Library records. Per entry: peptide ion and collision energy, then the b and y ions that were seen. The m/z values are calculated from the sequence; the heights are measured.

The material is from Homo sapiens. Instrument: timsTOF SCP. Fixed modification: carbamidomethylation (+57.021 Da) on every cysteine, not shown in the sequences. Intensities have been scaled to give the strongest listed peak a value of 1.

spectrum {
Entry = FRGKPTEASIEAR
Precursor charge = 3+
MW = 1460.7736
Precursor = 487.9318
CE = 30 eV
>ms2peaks
246.156  0.29 (y2),
304.177  0.48 (b2),
361.198  0.27 (b3),
375.199  0.35 (y3),
444.240  0.18 (b8^2),
487.756  0.44 (b9^2),
488.283  0.21 (y4),
489.293  0.41 (b4),
544.298  0.39 (b10^2),
575.315  1.00 (y5),
646.352  0.35 (y6),
687.394  0.32 (b6),
775.394  0.35 (y7),
816.436  0.48 (b7),
876.442  0.33 (y8)
}

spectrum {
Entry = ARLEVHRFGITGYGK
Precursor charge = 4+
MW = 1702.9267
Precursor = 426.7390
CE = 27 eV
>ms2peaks
228.146  0.72 (b2),
341.230  0.38 (b3),
367.198  0.36 (y3),
424.219  0.52 (y4),
431.754  0.68 (b7^2),
470.272  1.00 (b4),
505.288  0.45 (b8^2),
525.267  0.35 (y5),
533.799  0.69 (b9^2),
568.304  0.41 (y10^2),
569.341  0.35 (b5),
590.341  0.47 (b10^2),
669.375  0.59 (b12^2),
695.372  0.36 (y7),
706.399  0.12 (b6)
}

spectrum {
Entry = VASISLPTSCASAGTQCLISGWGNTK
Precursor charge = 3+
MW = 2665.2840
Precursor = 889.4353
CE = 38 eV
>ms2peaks
248.160  0.17 (y2),
258.145  0.27 (b3),
362.203  0.22 (y3),
371.229  0.74 (b4),
375.182  0.23 (y7^2),
419.225  0.58 (y4),
431.725  0.27 (y8^2),
458.261  0.22 (b5),
568.282  0.16 (y10^2),
571.345  0.71 (b6),
605.304  0.29 (y5),
632.311  0.43 (y11^2),
662.326  0.77 (y6),
668.398  0.12 (b7),
682.835  0.09 (y12^2),
711.346  0.26 (y13^2),
746.864  0.19 (y14^2),
749.358  1.00 (y7),
769.445  0.08 (b8),
790.380  0.09 (y15^2),
825.899  0.19 (y16^2),
856.477  0.09 (b9),
862.442  0.65 (y8),
905.914  0.26 (y17^2),
949.430  0.16 (y18^2),
975.526  0.24 (y9),
999.954  0.13 (y19^2),
1016.508  0.24 (b10),
1048.480  0.71 (y20^2),
1087.545  0.18 (b11),
1105.022  0.15 (y21^2),
1135.556  0.16 (y10),
1148.538  0.20 (y22^2),
1174.577  0.06 (b12),
1248.597  0.13 (y24^2),
1263.615  0.20 (y11),
1284.115  0.16 (y25^2),
1302.636  0.09 (b14),
1364.663  0.09 (y12),
1403.683  0.08 (b15),
1421.684  0.14 (y13)
}

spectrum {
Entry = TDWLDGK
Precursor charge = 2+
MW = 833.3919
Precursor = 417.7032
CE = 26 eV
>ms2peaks
204.134  0.33 (y2),
217.082  0.39 (b2),
319.161  0.48 (y3),
403.161  0.61 (b3),
432.245  0.38 (y4),
516.245  0.32 (b4),
618.325  1.00 (y5),
733.352  0.46 (y6)
}

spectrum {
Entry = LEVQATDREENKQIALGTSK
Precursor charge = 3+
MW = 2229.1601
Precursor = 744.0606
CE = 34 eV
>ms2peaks
342.202  0.37 (b3),
392.214  0.73 (y4),
505.298  0.36 (y5),
530.311  0.58 (y10^2),
541.298  0.34 (b5),
576.335  0.46 (y6),
594.833  1.00 (y11^2),
707.352  0.62 (b12^2),
757.373  0.73 (b7),
771.381  0.29 (b13^2),
817.478  0.37 (y8),
827.923  0.75 (b14^2),
880.961  0.50 (y16^2),
994.524  0.52 (y18^2),
999.019  0.31 (b18^2),
1059.045  0.45 (y19^2)
}

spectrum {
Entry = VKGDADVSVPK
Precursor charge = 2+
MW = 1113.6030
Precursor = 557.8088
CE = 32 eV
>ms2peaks
244.166  0.57 (y2),
343.234  0.51 (y3),
400.219  0.42 (b4),
430.266  0.54 (y4),
529.334  1.00 (y5),
586.283  0.24 (b6),
644.361  0.43 (y6),
685.352  0.61 (b7),
715.398  0.55 (y7),
772.384  0.22 (b8),
830.425  0.49 (y8),
871.452  0.48 (b9),
887.447  0.39 (y9)
}

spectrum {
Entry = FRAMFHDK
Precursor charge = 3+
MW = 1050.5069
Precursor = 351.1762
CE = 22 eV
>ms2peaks
262.140  0.81 (y2),
304.177  0.50 (b2),
375.214  0.60 (b3),
395.694  0.12 (b6^2),
399.199  0.74 (y3),
452.727  0.91 (y7^2),
453.208  0.55 (b7^2),
506.254  0.33 (b4),
546.267  1.00 (y4),
653.323  0.38 (b5),
677.308  0.41 (y5)
}

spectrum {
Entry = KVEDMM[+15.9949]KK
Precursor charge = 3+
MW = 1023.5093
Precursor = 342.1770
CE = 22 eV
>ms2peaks
334.659  1.00 (y5^2),
399.180  0.63 (y6^2),
422.243  0.47 (y3),
448.714  0.32 (y7^2),
472.240  0.54 (b4),
668.311  0.46 (y5),
797.353  0.20 (y6)
}

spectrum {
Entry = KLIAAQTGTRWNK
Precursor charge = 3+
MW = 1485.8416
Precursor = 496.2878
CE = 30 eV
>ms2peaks
355.270  0.06 (b3),
381.206  0.91 (y6^2),
426.307  0.75 (b4),
431.730  1.00 (y7^2),
447.235  0.72 (y3),
495.759  0.58 (y8^2),
497.345  0.51 (b5),
531.278  0.73 (y9^2),
566.797  0.88 (y10^2),
603.336  0.58 (y4),
613.854  0.35 (b11^2),
623.339  0.63 (y11^2),
679.881  0.64 (y12^2),
704.384  0.75 (y5),
761.405  0.81 (y6),
862.453  0.37 (y7),
990.512  0.49 (y8),
1061.549  0.34 (y9),
1132.586  0.47 (y10)
}

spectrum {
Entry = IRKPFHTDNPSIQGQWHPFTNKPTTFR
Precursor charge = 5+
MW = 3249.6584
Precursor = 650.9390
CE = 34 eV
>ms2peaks
311.171  1.00 (y5^2),
390.237  0.93 (b6^2),
440.761  0.83 (b7^2),
524.283  0.46 (y4),
555.296  0.58 (b9^2),
603.823  0.54 (b10^2),
604.825  0.53 (y10^2),
621.336  0.51 (y5),
642.409  0.36 (b5),
647.339  0.36 (b11^2),
673.354  0.52 (y11^2),
703.881  0.40 (b12^2),
749.430  0.39 (y6),
779.468  0.40 (b6),
796.421  0.24 (b14^2),
830.423  0.38 (y13^2),
858.934  0.05 (y14^2),
860.450  0.43 (b15^2),
922.963  0.34 (y15^2),
953.490  0.43 (b16^2),
964.521  0.23 (y8),
979.505  0.31 (y16^2),
995.542  0.13 (b8),
1208.642  0.32 (y10)
}